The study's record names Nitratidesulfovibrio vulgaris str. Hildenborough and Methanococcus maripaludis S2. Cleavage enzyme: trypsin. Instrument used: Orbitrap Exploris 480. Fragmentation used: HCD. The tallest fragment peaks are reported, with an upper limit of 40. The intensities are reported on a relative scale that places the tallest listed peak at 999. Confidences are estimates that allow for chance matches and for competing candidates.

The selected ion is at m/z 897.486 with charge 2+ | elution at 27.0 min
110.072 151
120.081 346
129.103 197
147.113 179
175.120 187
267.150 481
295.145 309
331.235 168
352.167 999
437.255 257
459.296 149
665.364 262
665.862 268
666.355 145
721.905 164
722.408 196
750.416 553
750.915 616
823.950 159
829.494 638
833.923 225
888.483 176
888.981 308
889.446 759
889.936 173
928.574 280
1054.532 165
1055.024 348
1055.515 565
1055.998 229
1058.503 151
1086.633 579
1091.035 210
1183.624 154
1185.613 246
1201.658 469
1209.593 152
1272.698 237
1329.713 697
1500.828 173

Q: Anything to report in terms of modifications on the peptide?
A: Nope.

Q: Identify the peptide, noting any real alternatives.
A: FFGLGADGTVGANKQAIK
Match confidence: firm

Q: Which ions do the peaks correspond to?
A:
* 147.113 = y1
* 331.235 = y3
* 459.296 = y4
* 829.494 = y8
* 1086.633 = y11
* 1201.658 = y12
* 1272.698 = y13
* 1329.713 = y14
* 665.364 = y14^2+
* 721.905 = y15^2+
* 750.416 = y16^2+
* 823.950 = y17^2+
* 295.145 = b2
* 352.167 = b3
* 129.103 = y1-18
* 267.150 = a2
* 888.483 = precursor-18^2+
* 120.081 = imm(F)
* 665.862 = y14^2+ isotope
* 722.408 = y15^2+ isotope
* 750.915 = y16^2+ isotope
* 888.981 = precursor-18^2+ isotope

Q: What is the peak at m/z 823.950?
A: The peak at m/z 823.950 comes from y17^2+, that is, the last 17 residues (FGLGADGTVGANKQAIK), charge 2+.

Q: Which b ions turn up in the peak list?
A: b2 and b3.